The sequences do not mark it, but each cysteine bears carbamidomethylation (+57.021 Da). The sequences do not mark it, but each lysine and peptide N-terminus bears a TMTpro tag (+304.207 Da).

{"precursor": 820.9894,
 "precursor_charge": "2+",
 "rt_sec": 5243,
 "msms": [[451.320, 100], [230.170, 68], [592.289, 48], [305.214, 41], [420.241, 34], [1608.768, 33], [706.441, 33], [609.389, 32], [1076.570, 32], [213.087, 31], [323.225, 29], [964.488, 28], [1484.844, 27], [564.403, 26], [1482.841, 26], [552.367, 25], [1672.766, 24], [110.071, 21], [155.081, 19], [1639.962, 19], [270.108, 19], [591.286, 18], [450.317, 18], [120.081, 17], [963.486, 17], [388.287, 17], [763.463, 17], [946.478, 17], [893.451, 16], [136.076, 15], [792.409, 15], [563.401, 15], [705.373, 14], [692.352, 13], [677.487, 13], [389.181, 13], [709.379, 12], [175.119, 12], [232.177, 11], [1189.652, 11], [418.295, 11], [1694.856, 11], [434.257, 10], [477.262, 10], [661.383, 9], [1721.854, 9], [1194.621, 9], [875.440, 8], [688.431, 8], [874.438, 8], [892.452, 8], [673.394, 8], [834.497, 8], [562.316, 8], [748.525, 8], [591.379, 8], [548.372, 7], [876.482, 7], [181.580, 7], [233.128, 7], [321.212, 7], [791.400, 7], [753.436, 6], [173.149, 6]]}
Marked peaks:
* 451.320 = y(1)+ +K
* 564.403 = y(2)+ +L
* 677.487 = y(3)+ +I
* 748.525 = y(4)+ +A
* 477.262 = b(2)+ +GD
* 592.289 = b(3)+ +D
* 705.373 = b(4)+ +L
* 792.409 = b(5)+ +S
* 893.451 = b(6)+ +T
* 964.488 = b(7)+ +A
* 875.440 = b(6)-H2O+
* 946.478 = b(7)-H2O+
* 305.214 = tag ion
ID: GDDLSTAILK (0.98)
Mods: only the fixed ones
Elemental formula: C60[13C]14H127N13[15N]4O23
Precursor error: +0.0 ppm
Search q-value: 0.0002
Protein: Transitional endoplasmic reticulum ATPase (Vcp, Q01853)
Residues: 9-18
Organism: Mus musculus
Neutral mass: 1639.964 Da

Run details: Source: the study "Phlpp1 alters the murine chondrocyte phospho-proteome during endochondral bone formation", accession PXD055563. The sample is from Mus musculus. The sample: material: chondrocytes; extract: total protein (unenriched); fraction: 04. The enzyme used for digestion was trypsin. Note that the instrument was Orbitrap Fusion Lumos.